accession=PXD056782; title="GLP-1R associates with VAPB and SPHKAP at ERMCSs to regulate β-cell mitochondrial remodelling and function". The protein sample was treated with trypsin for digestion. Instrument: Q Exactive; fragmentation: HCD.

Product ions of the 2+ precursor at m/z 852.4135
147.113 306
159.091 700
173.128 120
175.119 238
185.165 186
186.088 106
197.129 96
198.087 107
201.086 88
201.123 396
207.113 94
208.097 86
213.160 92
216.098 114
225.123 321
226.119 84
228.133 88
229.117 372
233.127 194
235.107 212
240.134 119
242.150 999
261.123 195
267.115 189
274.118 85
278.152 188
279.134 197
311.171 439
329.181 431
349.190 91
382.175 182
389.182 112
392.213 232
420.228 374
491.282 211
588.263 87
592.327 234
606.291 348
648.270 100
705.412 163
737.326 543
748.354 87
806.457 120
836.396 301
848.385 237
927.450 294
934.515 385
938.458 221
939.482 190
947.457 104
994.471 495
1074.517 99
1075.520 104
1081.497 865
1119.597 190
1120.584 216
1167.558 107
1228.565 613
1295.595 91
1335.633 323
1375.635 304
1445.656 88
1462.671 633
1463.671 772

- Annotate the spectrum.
  * 147.11 = y(1)
* 278.15 = y(2)
* 349.19 = y(3)
* 420.23 = y(4)
* 606.29 = y(6)
* 737.33 = y(7)
* 836.40 = y(8)
* 994.47 = y(10)
* 1081.50 = y(11)
* 1228.57 = y(12)
* 1375.64 = y(13)
* 1462.67 = y(14)
* 242.15 = b(2)
* 329.18 = b(3)
* 261.12 = y(2)-NH3
* 1445.66 = y(14)-NH3
* 225.12 = b(2)-NH3
* 311.17 = b(3)-H2O
* 173.13 = internal TV-CO
* 198.09 = internal QS-H2O
* 201.09 = internal EA
* 201.12 = internal TV
* 207.11 = internal SF-CO
* 216.10 = internal QS
* 235.11 = internal SF
* 382.18 = internal SFF
* 389.18 = internal GTVM
* 1463.67 = y(14) isotope

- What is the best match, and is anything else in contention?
  1) LQSFFSGTVMGEAAMK: 99%

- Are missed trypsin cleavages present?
  None present.

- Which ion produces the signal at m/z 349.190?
  m/z 349.190 = y(3); the last 3 residues (AMK), charge 1+.

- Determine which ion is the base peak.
  m/z: 242.150 | Ion: b(2) | Description: the first 2 residues (LQ), charge 1+

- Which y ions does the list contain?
  y1, y2, y3, y4, y6, y7, y8, y10, y11, y12, y13 and y14.